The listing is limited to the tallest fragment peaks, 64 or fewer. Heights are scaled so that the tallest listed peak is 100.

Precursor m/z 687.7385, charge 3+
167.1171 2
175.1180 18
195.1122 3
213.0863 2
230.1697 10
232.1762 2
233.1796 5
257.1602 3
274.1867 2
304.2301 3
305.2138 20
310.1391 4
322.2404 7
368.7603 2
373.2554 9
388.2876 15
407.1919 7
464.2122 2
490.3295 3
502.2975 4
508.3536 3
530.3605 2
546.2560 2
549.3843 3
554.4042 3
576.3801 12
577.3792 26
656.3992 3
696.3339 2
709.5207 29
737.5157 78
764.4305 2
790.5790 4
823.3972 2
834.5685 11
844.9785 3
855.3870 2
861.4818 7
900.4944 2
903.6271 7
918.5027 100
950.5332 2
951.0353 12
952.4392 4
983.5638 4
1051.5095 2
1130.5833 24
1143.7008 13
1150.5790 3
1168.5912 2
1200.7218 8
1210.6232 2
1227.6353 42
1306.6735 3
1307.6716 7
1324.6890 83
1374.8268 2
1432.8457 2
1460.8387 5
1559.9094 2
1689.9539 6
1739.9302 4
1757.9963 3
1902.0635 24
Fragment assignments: 167.1171 (int. PP-CO), 175.1180 (y1), 195.1122 (int. PP), 213.0863 (int. PD), 257.1602 (y2-NH3), 274.1867 (y2), 305.2138 (cleaved tag), 310.1391 (int. PPD), 373.2554 (y3), 407.1919 (int. PPPD), 464.2122 (int. PPPDG), 502.2975 (y4), 709.5207 (a1), 737.5157 (b1), 764.4305 (y6), 834.5685 (b2), 844.9785 (b10++), 861.4818 (y7), 900.4944 (y8-H2O), 903.6271 (a3), 918.5027 (y8), 1130.5833 (y10), 1143.7008 (b5), 1200.7218 (b6), 1227.6353 (y11), 1306.6735 (y12-H2O), 1307.6716 (y12-NH3), 1324.6890 (y12), 1432.8457 (a8), 1460.8387 (b8), 1559.9094 (b9)
Sequences that fit:
- [+304.2071]-K[+304.2071]PPPDGPYVEVVR | 99%
PTMs: a TMTpro tag on the N-terminus and a TMTpro tag on K1; Chemical formula: C83[13C]14H155N19[15N]4O25; Error: +1.0 ppm; Explained intensity: 73%; Bond coverage: 11 of 12; Protein match: Glutathione S-transferase A4 (Gsta4, P24472); Location: 205-217; Protein's organism: Mus musculus; Precursor neutral mass: 2060.194 Da

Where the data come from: Source species: Mus musculus. Sample conditions: strain: C57BL/6J; genotype: wild type; mixed in run: ages 6, 15, 24 and 30 months. Proteins were digested with trypsin. Acquisition instrument: Orbitrap Fusion Lumos.